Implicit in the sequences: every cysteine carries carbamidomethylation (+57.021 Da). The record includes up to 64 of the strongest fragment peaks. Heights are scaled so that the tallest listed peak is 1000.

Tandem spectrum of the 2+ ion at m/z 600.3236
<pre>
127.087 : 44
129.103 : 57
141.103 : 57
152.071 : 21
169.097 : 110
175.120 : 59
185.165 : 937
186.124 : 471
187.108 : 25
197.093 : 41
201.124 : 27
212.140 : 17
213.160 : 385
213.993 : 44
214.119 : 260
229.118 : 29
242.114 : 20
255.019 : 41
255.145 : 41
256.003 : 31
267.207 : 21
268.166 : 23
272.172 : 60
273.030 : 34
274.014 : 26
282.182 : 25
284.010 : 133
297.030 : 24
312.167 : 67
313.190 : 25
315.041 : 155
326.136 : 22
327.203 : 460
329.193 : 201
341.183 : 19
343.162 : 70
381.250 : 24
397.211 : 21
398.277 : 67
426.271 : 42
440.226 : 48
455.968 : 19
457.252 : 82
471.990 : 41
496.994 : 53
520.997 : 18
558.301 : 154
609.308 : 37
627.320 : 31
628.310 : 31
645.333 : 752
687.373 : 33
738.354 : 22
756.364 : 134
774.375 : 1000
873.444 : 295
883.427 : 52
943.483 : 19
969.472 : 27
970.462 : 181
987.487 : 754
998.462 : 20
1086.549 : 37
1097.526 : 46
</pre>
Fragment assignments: y1 +R 175.120 | y2 +P 272.172 | y3 +G 329.193 | y4 +Q 457.252 | y5 +T 558.301 | y6 +S 645.333 | y7 +E 774.375 | y8 +V 873.444 | y9 +N 987.487 | y10 +V 1086.549 | b2 +LV 213.160 | b3 +N 327.203 | b4 +V 426.271 | y2-NH3 255.145 | y3-NH3 312.167 | y4-NH3 440.226 | y6-H2O 627.320 | y6-NH3 628.310 | y7-H2O 756.364 | y9-H2O 969.472 | y9-NH3 970.462 | a2 185.165 | a4 398.277 | int. VN-CO 186.124 | int. VE-CO 201.124 | int. VN 214.119 | int. VE 229.118 | int. NVE 343.162
Potential peptides:
1. LVNVESTQGPR | 0.99
Precursor mass error: +1.7 ppm
Cleavages seen: 10 of 10
Source protein: Zinc finger and SCAN domain-containing protein 20 (ZSCAN20, P17040)
Protein positions: 459-469
Measured neutral mass: 1198.633 Da
Order not shown by the fragments: none

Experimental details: The sample comes from Homo sapiens. How were the ions fragmented? By HCD.